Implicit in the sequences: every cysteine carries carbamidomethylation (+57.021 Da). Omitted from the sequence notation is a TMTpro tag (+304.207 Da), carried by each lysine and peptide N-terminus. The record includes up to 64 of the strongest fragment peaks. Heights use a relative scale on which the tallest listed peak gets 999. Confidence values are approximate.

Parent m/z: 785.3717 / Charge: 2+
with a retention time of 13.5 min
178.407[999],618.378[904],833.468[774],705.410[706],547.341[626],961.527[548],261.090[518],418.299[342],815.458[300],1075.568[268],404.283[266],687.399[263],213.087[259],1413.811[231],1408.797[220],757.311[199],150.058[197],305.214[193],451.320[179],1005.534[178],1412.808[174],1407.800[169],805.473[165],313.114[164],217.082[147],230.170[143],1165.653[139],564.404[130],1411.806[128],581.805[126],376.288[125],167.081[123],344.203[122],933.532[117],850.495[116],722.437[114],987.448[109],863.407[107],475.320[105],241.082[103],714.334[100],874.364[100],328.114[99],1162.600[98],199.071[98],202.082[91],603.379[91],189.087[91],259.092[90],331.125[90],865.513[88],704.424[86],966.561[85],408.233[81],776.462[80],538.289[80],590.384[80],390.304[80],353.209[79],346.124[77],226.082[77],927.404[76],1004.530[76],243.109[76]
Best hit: LEASQQNSEEM
Confidence: 99%
Competing matches: none
Elemental formula: C57[13C]7H105N15[15N]2O26S; Calculated monoisotopic mass: 1568.7313 Da; Precursor mass error: -1.6 ppm; Share of listed intensity explained: 57%; Cleavages seen: 9 of 10; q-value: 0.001; Organism: Homo sapiens; Neutral mass: 1568.729 Da
Fragment annotation:
m/z 150.058: y1
m/z 189.087: int SE-CO
m/z 199.071: int SE-H2O
m/z 202.082: int NS
m/z 217.082: int SE
m/z 241.082: int EE-H2O
m/z 243.109: int QN
m/z 259.092: int EE
m/z 261.090: y2-H2O
m/z 305.214: intact tag
m/z 313.114: int NSE-H2O
m/z 328.114: int SEE-H2O
m/z 331.125: int NSE
m/z 346.124: int SEE
m/z 390.304: a1
m/z 418.299: b1
m/z 547.341: b2
m/z 590.384: a3
m/z 618.378: b3
m/z 687.399: b4-H2O
m/z 705.410: b4
m/z 805.473: a5
m/z 815.458: b5-H2O
m/z 833.468: b5
m/z 933.532: a6
m/z 961.527: b6
m/z 1075.568: b7
m/z 1162.600: b8

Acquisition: Organism of origin: Homo sapiens. Digestion enzyme: trypsin. The mass spectrometer used was Orbitrap Fusion Lumos, with HCD as the fragmentation method.